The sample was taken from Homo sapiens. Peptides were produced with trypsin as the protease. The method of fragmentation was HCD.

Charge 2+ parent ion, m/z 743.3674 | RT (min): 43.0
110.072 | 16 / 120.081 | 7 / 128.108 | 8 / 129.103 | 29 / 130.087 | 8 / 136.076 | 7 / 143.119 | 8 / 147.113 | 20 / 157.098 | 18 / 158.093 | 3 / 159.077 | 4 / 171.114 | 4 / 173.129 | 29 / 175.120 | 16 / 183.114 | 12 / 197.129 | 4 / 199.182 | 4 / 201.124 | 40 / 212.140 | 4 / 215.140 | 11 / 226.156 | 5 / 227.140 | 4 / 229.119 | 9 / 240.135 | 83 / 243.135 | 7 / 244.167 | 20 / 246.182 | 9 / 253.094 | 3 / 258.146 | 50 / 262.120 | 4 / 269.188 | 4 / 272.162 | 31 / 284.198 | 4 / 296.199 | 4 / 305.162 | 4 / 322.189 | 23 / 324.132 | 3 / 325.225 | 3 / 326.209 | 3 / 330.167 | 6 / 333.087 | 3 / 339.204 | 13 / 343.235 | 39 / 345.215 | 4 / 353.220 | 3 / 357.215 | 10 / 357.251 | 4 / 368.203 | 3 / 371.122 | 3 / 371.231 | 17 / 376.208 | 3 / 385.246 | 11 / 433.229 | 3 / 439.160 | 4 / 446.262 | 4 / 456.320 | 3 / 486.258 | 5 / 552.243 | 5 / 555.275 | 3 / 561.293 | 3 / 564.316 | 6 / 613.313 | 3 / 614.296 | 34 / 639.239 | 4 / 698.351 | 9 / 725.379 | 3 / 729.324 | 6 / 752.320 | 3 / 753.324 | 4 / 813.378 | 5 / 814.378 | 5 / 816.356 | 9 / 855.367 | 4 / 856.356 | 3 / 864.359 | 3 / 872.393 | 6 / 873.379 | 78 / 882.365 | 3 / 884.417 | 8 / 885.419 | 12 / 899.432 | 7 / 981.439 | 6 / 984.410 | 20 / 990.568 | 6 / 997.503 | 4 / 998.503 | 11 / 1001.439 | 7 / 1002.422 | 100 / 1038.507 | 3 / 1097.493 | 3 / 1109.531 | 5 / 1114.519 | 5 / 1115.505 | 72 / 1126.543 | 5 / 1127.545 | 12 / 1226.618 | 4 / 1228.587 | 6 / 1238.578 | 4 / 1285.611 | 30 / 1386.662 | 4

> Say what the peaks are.
imm. F = 120.081; imm. Y = 136.076; internal GL-CO = 143.119; y1-NH3+ = 158.093; internal TG = 159.077; internal GL = 171.114; a2+ = 173.129; y1+ = 175.120; b2-H2O+ = 183.114; b2+ = 201.124; internal IE-CO = 215.140; b3-H2O+ = 240.135; internal IE = 243.135; b3+ = 258.146; internal TGL = 272.162; internal GLI = 284.198; y2-NH3+ = 305.162; y2+ = 322.189; a4+ = 343.235; b4-H2O+ = 353.220; b4+ = 371.231; internal TGLI = 385.246; y4+ = 614.296; y5+ = 729.324; y6+ = 816.356; y7-H2O+ = 855.367; y7-NH3+ = 856.356; y7+ = 873.379; y8-H2O+ = 984.410; y8+ = 1002.422; y9-H2O+ = 1097.493; y9+ = 1115.505; y10+ = 1228.587; y11+ = 1285.611; y12+ = 1386.662

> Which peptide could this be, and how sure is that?
1) VTGLIEGSDYQ(deam)FR (99%)

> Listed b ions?
b2, b3 and b4.